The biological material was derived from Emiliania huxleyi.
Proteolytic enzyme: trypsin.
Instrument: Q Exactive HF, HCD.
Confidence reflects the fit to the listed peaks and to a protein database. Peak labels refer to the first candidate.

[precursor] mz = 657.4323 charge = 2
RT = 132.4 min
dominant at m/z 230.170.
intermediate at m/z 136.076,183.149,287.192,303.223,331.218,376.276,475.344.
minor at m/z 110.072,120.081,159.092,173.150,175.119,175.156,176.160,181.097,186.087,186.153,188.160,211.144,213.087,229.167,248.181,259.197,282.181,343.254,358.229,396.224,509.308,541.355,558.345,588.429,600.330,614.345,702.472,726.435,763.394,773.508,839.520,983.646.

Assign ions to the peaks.
whole tag = 230.170, internal PIA = 282.181, a1 = 303.223, b1 = 331.218, y1 = 376.276, internal PIAN = 396.224, y2 = 475.344, internal PIANL = 509.308, b3 = 541.355, y3 = 588.429, y4 = 702.472, b5 = 726.435, y5 = 773.508, b6 = 839.520, y7 = 983.646

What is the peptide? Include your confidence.
(+229.16)-TPIANLVK(+229.16) (almost certain)

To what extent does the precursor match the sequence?
Theoretical m/z = 657.4315, thus error = +1.2 ppm.

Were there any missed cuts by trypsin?
No.